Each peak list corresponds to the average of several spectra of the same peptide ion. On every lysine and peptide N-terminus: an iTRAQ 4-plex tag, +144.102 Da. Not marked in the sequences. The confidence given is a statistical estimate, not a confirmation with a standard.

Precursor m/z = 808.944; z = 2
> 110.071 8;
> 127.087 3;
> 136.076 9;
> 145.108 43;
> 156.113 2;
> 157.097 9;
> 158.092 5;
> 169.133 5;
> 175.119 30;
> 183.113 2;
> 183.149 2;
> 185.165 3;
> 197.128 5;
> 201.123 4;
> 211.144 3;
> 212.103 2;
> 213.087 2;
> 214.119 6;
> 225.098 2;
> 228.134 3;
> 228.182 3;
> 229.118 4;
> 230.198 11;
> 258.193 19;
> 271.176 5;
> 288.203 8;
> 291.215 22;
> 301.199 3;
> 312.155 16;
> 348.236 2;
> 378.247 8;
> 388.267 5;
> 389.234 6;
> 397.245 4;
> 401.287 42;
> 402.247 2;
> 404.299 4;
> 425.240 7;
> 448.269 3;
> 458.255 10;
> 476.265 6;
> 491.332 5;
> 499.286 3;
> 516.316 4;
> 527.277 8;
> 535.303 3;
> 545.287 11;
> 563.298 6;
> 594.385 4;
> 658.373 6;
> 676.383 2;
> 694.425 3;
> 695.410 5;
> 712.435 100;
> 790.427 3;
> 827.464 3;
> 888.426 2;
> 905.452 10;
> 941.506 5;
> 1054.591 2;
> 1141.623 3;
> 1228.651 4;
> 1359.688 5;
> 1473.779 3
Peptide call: LMSSLNDPVDILR
Chance of being right: 0.99
Lower-ranked matches: none found
PTMs: only the fixed ones | Residues whose order the peaks leave open: P8-V9
Peak labels: 145.108 tag ion, 158.092 y1-NH3, 169.133 internal-PV-CO, 175.119 y1, 183.113 internal-SL-H2O, 197.128 internal-PV, 201.123 internal-SL, 213.087 internal-DP, 228.134 internal-LN, 229.118 internal-DI, 230.198 a1, 258.193 b1, 271.176 y2-NH3, 288.203 y2, 312.155 internal-DPV, 389.234 b2, 401.287 y3, 425.240 internal-PVDI, 448.269 a3, 458.255 b3-H2O, 476.265 b3, 499.286 y4-NH3, 516.316 y4, 535.303 a4, 545.287 b4-H2O, 563.298 b4, 658.373 b5-H2O, 676.383 b5, 694.425 y6-H2O, 695.410 y6-NH3, 712.435 y6, 790.427 b6, 827.464 y7, 888.426 b7-NH3, 905.452 b7, 941.506 y8, 1054.591 y9, 1141.623 y10, 1228.651 y11, 1359.688 y12

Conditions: Taxon: Plasmodium falciparum. Spectra were acquired by HCD fragmentation.